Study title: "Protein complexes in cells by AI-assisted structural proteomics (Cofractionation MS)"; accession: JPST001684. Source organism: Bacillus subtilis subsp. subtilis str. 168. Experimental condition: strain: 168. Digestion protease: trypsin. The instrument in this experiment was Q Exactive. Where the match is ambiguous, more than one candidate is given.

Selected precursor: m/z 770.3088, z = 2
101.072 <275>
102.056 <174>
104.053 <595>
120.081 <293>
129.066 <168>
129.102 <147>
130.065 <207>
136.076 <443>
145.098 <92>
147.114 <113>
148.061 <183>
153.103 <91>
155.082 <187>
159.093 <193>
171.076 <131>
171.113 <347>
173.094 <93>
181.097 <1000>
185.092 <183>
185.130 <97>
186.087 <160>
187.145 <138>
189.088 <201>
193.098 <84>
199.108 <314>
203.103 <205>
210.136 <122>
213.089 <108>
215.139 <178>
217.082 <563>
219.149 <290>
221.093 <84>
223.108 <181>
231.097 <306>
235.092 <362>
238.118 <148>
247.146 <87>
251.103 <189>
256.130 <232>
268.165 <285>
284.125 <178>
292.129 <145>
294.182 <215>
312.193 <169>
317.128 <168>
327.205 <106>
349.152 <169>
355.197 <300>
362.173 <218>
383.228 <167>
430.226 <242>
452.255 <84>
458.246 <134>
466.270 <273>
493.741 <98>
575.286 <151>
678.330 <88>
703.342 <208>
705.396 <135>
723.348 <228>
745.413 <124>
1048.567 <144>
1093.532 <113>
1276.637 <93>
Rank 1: no reliable match
Precursor neutral mass: 1538.603 Da